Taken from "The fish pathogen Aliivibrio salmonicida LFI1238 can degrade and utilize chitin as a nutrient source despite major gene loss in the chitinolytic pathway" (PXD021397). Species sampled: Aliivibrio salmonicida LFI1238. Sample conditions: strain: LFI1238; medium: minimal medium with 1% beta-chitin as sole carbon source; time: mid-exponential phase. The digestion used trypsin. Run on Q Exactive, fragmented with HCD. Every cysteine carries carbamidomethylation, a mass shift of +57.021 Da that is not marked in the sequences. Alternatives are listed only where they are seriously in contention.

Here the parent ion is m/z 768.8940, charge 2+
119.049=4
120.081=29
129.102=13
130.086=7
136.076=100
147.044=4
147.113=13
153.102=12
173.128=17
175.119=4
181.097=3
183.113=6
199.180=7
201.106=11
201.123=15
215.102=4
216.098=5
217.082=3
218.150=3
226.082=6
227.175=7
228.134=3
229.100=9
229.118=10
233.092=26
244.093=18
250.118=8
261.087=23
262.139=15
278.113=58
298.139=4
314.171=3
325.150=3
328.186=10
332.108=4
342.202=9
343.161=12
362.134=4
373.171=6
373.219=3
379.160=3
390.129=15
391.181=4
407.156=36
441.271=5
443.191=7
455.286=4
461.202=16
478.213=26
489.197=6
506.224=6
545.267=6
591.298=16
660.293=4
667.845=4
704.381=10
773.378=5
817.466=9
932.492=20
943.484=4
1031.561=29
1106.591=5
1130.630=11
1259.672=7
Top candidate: YNEVVDLLLSEDK
Conf.: 99%
Modifications: none
Calculated monoisotopic mass: 1535.7719 Da
Precursor error: +1.0 ppm
Explained intensity: 78%
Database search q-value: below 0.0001
Source protein: Glutamate--tRNA ligase (gltX, B6EJQ3)
Organism: Aliivibrio salmonicida
Measured neutral mass: 1535.773 Da
Order not shown by the fragments: Y1-N2
Ions assigned:
129.102 → y1-H2O
130.086 → y1-NH3
136.076 → imm Y
147.113 → y1
173.128 → int LS-CO
183.113 → int LS-H2O
199.180 → int LL-CO
201.123 → int LS
215.102 → int VD
216.098 → int NE-CO
217.082 → int SE
226.082 → int NE-H2O
227.175 → int LL
229.118 → int EV
244.093 → int NE
250.118 → a2
261.087 → b2-NH3
262.139 → y2
278.113 → b2
314.171 → int VVD
325.150 → int NEV-H2O
328.186 → int EVV
332.108 → int SED
342.202 → int DLL
343.161 → int NEV
373.171 → y3-H2O
379.160 → a3
390.129 → b3-NH3
391.181 → y3
407.156 → b3
441.271 → int VDLL
455.286 → int DLLL
478.213 → y4
489.197 → b4-NH3
506.224 → b4
591.298 → y5
704.381 → y6
817.466 → y7
932.492 → y8
1031.561 → y9
1130.630 → y10
1259.672 → y11